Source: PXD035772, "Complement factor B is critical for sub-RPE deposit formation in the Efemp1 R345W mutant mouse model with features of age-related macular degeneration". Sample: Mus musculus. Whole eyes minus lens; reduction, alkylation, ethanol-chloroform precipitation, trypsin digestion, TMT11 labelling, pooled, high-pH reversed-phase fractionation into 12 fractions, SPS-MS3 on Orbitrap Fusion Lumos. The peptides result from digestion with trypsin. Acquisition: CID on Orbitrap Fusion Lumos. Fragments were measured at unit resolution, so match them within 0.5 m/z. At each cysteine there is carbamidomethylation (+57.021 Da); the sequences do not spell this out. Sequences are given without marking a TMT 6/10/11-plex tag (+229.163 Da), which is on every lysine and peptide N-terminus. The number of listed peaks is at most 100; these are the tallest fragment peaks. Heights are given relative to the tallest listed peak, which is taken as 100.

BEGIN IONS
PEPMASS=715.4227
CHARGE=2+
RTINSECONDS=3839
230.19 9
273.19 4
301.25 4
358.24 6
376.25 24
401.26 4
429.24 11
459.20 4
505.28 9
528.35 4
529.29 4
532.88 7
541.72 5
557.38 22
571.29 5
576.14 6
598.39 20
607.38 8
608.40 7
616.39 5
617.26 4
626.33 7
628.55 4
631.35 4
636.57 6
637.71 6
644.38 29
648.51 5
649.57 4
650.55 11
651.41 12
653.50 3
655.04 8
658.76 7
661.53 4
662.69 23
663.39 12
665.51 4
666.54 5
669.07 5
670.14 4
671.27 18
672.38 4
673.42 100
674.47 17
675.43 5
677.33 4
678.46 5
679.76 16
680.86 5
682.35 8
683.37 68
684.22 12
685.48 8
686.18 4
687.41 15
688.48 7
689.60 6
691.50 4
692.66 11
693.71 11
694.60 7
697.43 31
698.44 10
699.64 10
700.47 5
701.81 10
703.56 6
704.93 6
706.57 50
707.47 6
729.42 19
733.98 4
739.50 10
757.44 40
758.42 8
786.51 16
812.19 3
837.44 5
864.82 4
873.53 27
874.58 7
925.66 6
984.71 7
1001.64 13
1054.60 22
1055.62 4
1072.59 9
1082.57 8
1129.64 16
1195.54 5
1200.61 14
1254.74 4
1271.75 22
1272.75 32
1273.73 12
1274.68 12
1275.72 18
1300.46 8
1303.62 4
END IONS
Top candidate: AGAQSLPAEK - high
Calculated mass: 1428.8342 Da; Error: -2.4 ppm; Bonds covered: 8 of 9; Protein match: A-kinase anchor protein 12 (Akap12, Q9WTQ5); Measured neutral mass: 1428.831 Da
Peak labels:
ion	m/z
a1	273.19
b1	301.25
y1	376.25
a3	401.26
b3	429.24
y2	505.28
b4	557.38
a5	616.39
b5-H2O	626.33
b5	644.38
y4	673.42
y4+i	674.47
parent-H2O^2	706.57
a6	729.42
b6-H2O	739.50
b6	757.44
b6+i	758.42
y5	786.51
b7-NH3	837.44
y6	873.53
y6+i	874.58
b8	925.66
y7	1001.64
b9	1054.60
y8	1072.59
y9	1129.64